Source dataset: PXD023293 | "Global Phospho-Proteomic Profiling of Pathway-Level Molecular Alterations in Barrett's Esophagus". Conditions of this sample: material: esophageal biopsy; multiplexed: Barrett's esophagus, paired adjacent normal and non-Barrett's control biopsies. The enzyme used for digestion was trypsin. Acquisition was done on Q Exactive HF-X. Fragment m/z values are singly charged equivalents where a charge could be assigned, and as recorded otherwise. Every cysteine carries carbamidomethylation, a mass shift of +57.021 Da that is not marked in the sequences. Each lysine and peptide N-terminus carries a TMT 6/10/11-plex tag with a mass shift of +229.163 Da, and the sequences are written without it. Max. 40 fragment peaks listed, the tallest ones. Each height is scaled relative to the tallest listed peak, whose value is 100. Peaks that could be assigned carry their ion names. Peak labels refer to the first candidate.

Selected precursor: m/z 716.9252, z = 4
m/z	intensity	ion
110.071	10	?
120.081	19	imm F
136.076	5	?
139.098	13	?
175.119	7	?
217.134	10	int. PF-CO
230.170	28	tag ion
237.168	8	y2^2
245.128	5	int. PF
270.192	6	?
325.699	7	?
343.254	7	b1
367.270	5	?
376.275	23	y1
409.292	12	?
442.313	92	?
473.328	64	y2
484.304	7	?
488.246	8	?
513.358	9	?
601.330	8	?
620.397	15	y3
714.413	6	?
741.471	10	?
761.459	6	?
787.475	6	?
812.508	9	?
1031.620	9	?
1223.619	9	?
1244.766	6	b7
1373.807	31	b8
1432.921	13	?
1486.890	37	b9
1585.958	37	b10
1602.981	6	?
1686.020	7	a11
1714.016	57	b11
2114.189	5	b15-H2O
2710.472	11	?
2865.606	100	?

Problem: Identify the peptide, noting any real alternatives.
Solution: IVSTQEKELVQPFSSLFPK - near certain, 99%

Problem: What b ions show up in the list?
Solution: b1, b7, b8, b9, b10 and b11.

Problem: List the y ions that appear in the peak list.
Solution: y1, y2 and y3.

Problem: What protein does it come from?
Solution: Dipeptidyl peptidase 9 (DPP9, Q86TI2), residues 330 to 348.

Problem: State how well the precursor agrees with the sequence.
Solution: By calculation the m/z is 716.9240, which means an error of +1.7 ppm.